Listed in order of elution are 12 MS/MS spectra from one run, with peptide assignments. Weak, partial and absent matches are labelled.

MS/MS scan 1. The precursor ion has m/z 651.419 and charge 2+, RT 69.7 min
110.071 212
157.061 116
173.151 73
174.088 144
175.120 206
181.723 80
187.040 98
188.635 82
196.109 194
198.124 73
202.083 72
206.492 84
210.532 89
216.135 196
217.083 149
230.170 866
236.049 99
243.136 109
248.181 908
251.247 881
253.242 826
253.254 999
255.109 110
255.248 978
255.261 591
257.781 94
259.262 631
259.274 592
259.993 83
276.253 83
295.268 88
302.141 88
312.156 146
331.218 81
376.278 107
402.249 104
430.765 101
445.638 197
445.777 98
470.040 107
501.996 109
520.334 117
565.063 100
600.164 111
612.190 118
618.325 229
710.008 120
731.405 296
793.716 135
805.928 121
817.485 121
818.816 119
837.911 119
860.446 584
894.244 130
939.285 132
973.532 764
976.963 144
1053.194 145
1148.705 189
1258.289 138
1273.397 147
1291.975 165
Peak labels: nothing assigned
Assignment: none found

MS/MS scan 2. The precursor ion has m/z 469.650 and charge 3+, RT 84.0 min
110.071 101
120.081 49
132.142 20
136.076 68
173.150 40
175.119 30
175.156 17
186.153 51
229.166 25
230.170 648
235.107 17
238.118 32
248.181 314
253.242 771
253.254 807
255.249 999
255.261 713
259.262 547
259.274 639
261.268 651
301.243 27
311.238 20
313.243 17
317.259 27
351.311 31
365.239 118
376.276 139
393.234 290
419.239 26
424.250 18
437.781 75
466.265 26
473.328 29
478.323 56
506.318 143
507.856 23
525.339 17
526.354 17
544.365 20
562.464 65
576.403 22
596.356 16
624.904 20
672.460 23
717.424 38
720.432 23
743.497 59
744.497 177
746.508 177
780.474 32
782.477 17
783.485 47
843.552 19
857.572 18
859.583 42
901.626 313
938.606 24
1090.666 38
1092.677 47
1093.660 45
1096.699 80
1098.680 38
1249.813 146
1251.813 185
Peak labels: nothing assigned
Assignment: unassigned

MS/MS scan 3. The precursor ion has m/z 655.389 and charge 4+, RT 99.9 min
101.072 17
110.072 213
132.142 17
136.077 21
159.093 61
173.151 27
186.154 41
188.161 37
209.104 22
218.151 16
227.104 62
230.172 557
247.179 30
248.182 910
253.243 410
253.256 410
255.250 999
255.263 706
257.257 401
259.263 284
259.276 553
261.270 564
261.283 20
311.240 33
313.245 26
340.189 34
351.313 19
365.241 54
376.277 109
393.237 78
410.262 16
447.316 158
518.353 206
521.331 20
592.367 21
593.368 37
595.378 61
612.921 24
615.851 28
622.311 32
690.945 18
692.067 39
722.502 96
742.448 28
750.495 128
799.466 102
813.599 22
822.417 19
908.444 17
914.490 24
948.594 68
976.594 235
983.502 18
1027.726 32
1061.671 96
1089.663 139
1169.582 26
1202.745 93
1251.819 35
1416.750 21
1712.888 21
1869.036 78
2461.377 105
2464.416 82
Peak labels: nothing assigned
Assignment: unidentified

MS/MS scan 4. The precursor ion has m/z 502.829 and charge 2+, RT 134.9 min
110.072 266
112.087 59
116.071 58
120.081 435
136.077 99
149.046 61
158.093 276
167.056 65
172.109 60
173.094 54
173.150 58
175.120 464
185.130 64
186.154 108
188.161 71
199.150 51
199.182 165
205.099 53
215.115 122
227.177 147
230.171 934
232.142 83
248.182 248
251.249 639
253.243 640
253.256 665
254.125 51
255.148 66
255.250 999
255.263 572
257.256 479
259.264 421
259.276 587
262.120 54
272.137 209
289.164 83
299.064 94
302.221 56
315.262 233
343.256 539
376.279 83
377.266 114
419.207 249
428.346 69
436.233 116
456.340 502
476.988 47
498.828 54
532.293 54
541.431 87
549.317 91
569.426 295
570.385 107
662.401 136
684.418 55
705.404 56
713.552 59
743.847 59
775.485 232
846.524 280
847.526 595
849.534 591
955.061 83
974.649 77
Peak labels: {"immonium R-NH3": 112.087, "immonium F": 120.081, "y1-NH3": 158.093, "y1": 175.120, "y2-NH3": 215.115, "intact tag": 230.171, "y2": 232.142, "internal-FGG": 262.120, "y3-NH3": 272.137, "y3": 289.164, "a1": 315.262, "b1": 343.256, "y4-NH3": 419.207, "a2": 428.346, "y4": 436.233, "b2": 456.340, "y5-NH3": 532.293, "a3": 541.431, "y5": 549.317, "b3": 569.426, "y6": 662.401}
Assignment: (tmt)-LIIFGGR
P(correct): 0.90

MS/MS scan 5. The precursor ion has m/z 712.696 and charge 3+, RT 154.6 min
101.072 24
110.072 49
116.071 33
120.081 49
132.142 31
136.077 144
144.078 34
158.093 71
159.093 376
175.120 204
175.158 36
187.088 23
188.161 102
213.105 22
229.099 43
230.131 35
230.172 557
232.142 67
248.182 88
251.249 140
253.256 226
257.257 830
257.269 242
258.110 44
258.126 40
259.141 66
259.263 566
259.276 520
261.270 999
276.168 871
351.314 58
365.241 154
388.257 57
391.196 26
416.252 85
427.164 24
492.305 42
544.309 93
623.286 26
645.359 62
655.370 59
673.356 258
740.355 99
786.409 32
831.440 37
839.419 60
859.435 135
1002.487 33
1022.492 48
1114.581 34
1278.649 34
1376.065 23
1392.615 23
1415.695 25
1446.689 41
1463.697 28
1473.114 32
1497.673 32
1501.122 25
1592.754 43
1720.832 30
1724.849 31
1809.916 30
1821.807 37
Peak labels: nothing assigned
Assignment: unidentified

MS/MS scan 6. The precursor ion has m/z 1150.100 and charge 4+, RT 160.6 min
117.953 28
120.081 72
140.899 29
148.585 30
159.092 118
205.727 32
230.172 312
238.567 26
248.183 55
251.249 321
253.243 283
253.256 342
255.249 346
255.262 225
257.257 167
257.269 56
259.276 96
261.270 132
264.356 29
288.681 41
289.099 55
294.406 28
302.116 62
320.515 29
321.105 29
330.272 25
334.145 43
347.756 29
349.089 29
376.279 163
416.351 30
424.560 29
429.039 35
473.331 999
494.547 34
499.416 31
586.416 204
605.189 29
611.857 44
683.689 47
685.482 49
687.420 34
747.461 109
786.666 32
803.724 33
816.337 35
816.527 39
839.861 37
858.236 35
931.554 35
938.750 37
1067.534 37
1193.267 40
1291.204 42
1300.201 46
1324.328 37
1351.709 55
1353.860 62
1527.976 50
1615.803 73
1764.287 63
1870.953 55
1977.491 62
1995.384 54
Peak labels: {"immonium F": 120.081, "immonium W": 159.092, "intact tag": 230.172, "internal-TMT": 334.145, "y1": 376.279, "y2": 473.331, "y3": 586.416, "y4": 685.482, "b2": 747.461, "y5": 816.527, "y6": 931.554}
Assignment: (tmt)-C(cam)K(tmt)PGYSFNSDSIK(tmt)EPVTMTC(cam)QFGGTWDMVIPK(tmt)
P(correct): 0.60

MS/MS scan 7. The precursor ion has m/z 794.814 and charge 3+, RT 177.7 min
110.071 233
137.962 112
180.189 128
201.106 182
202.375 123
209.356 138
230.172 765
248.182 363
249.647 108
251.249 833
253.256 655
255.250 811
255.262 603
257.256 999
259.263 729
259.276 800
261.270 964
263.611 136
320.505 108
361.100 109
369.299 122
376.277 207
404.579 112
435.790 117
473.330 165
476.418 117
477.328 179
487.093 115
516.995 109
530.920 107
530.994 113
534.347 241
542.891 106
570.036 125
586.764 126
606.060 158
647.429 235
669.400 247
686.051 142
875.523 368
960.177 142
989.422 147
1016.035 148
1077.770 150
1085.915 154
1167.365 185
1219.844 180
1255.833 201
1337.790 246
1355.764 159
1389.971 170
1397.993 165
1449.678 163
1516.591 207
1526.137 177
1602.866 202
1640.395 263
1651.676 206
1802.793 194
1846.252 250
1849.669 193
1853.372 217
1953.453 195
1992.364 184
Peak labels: {"intact tag": 230.172, "y1": 376.277, "y2": 477.328, "y3": 534.347, "y4": 647.429, "b7++": 669.400, "y6": 875.523, "b7": 1337.790}
Assignment: (tmt)-VEK(tmt)FFLDAVPMLGTK(tmt)
P(correct): 0.85

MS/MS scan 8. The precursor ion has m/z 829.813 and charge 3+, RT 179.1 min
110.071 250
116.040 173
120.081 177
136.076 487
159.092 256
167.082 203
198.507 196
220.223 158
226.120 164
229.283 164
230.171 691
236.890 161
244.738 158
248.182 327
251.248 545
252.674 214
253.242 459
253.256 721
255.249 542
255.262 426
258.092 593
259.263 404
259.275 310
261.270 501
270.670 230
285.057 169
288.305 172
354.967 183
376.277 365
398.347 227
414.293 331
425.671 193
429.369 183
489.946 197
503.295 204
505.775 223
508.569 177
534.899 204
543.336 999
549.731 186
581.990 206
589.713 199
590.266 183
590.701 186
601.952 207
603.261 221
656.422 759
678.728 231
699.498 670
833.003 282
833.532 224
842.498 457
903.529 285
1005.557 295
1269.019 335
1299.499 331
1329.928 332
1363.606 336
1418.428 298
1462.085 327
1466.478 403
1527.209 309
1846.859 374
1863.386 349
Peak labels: {"immonium Y": 136.076, "immonium W": 159.092, "intact tag": 230.171, "y1": 376.277, "b2": 414.293, "b3": 543.336, "b4": 656.422, "y4": 699.498, "b5": 842.498, "b6": 1005.557}
Assignment: (tmt)-AIELWYPQPC(cam)VTTPILK(tmt)
P(correct): 0.90

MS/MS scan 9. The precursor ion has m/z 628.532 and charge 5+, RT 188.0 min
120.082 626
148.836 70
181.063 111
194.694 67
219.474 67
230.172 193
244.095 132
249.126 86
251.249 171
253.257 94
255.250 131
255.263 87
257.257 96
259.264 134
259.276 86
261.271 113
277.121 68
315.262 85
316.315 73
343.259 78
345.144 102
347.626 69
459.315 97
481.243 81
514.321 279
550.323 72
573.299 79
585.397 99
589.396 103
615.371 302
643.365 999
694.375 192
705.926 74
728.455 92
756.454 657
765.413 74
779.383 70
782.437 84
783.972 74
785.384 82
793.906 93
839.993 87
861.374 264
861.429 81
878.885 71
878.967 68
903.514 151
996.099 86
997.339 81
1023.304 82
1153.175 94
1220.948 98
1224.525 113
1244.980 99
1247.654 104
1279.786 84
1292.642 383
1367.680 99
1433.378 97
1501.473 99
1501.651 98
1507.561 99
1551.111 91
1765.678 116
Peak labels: nothing assigned
Assignment: no confident match

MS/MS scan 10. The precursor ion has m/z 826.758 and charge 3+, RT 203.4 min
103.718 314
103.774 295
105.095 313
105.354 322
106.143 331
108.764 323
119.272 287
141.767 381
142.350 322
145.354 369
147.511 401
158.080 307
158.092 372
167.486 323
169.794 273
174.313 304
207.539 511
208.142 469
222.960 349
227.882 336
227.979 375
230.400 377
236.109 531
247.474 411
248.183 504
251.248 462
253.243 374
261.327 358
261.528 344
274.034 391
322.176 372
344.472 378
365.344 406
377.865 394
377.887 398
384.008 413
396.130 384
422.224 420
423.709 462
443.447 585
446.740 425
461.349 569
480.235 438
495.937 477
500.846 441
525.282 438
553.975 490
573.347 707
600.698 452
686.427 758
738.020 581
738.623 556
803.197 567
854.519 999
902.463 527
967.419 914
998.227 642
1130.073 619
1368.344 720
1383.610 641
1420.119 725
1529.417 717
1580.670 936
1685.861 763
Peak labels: {"y1-NH3": 158.092, "b3": 573.347, "b4": 686.427, "b6": 854.519, "y7": 967.419}
Assignment: (tmt)-TIELPAVQADMLANWFNC(cam)R
P(correct): 0.60

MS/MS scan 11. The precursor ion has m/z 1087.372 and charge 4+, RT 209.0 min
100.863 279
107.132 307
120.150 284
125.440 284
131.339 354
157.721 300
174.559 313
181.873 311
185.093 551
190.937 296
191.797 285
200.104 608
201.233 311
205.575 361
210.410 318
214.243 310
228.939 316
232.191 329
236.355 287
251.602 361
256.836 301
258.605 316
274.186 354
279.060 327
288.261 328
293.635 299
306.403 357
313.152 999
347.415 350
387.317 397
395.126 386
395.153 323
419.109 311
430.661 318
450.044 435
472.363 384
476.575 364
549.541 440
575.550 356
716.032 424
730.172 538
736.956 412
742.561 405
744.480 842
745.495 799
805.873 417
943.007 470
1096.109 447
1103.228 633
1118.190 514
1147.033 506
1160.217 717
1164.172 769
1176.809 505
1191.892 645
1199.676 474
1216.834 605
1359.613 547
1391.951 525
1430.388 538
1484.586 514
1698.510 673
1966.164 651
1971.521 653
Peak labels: {"b2": 185.093, "b3": 313.152, "y5": 744.480}
Assignment: (ac)-AAQYVASAGLTAVFHPIGYAK(tmt)VLIQLGHEPLDPGLTK(tmt)
P(correct): 0.55

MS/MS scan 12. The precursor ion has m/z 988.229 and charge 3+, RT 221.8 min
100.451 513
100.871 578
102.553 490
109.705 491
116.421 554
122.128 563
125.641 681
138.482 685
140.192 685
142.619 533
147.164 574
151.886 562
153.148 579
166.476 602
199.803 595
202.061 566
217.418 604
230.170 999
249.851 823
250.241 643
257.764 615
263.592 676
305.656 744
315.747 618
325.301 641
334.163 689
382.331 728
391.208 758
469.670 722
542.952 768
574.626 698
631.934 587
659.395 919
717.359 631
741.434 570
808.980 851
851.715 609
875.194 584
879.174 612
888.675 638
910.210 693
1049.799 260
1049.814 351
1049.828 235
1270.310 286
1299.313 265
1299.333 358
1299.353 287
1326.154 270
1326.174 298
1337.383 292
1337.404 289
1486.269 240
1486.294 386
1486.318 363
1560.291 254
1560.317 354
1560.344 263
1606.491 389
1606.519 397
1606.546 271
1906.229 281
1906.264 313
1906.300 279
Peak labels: {"intact tag": 230.170, "b3": 659.395, "b4-NH3": 741.434, "y12++": 808.980}
Assignment: (tmt)-C(cam)LRVGM(ox)VVADVSIPGEK(tmt)LEIFR
P(correct): 0.45

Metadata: Sample source (organism): Mytilus galloprovincialis. Sample conditions: material: oocytes; multiplexed conditions: seawater control, DMSO 1.5 M, ethylene glycol 1.5 M, each cryoprotectant with flash freezing or monitored slow freezing; fraction: 8. Peptides were produced with trypsin as the protease. Source instrument: LTQ Orbitrap Elite.